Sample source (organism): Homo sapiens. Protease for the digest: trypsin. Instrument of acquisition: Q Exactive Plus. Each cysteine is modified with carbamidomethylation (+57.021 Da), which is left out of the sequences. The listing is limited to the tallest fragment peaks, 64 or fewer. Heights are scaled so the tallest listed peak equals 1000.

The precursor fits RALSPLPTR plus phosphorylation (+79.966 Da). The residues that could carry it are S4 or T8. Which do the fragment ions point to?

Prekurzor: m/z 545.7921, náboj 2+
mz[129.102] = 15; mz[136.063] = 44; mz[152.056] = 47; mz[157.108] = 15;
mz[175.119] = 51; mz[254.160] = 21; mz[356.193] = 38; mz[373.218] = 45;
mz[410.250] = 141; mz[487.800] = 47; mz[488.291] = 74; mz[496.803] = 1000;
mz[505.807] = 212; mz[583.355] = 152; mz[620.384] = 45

The signal assigned to y3+ at 373.218 and y5+ at 583.355 is compatible with S4 and not with T8. The site of modification is S4; the peptide is RALS[+79.9663]PLPTR.

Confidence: 0.99
Interpreted peaks: y1+ at 175.119, y3+ at 373.218, y5+ at 583.355, y1-H2O+ at 157.108, y3-NH3+ at 356.193, b4-H3PO4+ at 410.250, b5-H3PO4++ at 254.160, b6-H3PO4+ at 620.384, parent-H3PO4++ at 496.803